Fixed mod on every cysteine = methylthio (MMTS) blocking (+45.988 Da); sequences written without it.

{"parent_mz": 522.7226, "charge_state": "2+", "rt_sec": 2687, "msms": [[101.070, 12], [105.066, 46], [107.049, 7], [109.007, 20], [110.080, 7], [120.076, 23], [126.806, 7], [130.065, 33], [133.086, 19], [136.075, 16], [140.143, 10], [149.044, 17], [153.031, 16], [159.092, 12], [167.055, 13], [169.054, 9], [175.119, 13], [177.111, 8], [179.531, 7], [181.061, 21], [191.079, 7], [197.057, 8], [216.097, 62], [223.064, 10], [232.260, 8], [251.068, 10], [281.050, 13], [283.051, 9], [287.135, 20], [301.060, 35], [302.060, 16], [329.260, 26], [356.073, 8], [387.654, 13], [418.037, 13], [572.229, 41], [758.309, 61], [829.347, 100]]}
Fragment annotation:
y1 +R 175.119
y4 +FTC 572.229
y5 +W 758.309
y6 +A 829.347
b2 +SQ 216.097
b3 +A 287.135
imm Q 101.070
imm W 159.092
Top hit: SQAWFTCR
Match probability: 95%
Elemental formula: C45H65N13O12S2 | Precursor error: -1.0 ppm | Intensity explained: 41% | Bonds covered: 4 of 7 | Measured neutral mass: 1043.431 Da

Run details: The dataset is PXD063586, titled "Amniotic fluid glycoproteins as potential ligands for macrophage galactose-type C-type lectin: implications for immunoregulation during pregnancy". Taxon: Homo sapiens. Conditions of this sample: material: amniotic fluid. Digestion protease: trypsin. Instrument: Orbitrap Exploris 480.